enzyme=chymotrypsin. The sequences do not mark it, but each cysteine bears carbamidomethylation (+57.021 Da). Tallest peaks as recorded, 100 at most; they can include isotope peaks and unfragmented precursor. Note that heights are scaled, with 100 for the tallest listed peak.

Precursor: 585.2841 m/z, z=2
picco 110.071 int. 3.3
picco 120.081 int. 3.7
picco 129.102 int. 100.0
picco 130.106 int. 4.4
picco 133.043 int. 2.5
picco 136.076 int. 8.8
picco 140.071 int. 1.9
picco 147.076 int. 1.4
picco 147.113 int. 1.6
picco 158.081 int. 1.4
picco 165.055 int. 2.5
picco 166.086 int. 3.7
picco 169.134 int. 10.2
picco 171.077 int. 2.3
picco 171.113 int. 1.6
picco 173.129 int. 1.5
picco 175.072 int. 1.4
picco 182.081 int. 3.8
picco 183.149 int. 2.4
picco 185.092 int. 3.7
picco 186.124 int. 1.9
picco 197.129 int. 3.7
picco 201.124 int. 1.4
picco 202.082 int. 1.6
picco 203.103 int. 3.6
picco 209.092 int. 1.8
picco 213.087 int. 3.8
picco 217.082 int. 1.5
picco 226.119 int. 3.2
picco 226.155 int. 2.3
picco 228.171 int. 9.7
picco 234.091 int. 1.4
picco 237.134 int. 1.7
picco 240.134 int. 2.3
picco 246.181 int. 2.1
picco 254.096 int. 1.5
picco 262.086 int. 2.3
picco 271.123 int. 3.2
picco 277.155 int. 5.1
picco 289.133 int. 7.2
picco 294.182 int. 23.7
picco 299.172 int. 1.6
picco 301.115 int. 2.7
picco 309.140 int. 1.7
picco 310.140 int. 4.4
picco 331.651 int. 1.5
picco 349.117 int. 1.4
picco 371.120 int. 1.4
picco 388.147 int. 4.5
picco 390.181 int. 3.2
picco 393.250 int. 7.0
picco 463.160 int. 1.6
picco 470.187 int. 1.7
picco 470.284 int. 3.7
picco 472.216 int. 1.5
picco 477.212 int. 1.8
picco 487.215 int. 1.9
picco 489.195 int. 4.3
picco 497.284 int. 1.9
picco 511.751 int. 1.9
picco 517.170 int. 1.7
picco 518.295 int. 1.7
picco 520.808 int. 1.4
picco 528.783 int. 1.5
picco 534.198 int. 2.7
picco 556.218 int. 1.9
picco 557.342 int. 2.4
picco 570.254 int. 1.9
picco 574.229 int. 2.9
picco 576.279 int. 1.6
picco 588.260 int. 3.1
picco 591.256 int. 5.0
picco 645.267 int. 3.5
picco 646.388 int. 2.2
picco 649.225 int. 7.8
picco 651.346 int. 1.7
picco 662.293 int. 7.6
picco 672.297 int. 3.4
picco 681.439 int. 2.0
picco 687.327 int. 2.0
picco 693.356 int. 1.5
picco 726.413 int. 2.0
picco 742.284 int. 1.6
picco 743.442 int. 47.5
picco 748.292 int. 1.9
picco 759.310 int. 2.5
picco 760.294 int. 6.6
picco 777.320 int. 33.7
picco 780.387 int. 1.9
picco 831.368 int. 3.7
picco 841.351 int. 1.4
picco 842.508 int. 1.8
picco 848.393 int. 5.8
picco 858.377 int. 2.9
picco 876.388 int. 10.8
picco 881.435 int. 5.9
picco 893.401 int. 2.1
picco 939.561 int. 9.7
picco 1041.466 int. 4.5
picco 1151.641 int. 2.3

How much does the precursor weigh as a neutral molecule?
1168.554 Da, i.e. (m/z − 1.00728) × 2.

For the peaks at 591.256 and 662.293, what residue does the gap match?
Observed 71.037, residue mass 71.037, matched to alanine (A).

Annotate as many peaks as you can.
166.09	y1
294.18	y2
393.25	y3
693.36	y6
780.39	y7
881.44	y8
1041.47	y9
289.13	b2
390.18	b3
477.21	b4
591.26	b5
662.29	b6
331.65	b6++
777.32	b7
876.39	b8
277.16	y2-NH3
271.12	b2-H2O
574.23	b5-NH3
645.27	b6-NH3
759.31	b7-H2O
760.29	b7-NH3
858.38	b8-H2O
848.39	a8
576.28	p-H2O++
301.12	int. NAD
349.12	int. CTS
388.15	int. SNAD
463.16	int. CTSN
120.08	imm F
133.04	imm C(cam)

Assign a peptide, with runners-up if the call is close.
KCTSNADVKF (prob. 0.99)